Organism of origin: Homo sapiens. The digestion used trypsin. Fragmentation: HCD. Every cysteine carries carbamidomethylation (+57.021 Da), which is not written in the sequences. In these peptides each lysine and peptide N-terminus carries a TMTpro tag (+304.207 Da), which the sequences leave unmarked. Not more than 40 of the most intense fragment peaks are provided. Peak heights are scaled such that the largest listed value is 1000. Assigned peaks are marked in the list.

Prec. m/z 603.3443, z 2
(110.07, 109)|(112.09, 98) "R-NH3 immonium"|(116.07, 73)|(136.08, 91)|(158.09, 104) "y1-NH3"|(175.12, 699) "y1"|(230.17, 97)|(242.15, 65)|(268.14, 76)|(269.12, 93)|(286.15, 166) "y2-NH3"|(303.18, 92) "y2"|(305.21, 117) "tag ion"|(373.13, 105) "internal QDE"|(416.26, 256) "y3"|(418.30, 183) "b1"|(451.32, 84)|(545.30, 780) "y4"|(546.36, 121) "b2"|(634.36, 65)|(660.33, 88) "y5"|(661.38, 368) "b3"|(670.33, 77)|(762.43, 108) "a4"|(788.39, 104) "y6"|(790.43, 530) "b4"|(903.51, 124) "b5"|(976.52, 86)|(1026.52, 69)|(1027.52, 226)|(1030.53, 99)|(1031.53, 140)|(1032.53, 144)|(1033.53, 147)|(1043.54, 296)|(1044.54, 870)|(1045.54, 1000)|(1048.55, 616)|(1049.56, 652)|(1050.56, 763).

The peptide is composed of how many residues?
7 residues.

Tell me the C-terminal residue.
R, arginine.

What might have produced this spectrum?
{"LQDEIQR": "confident"}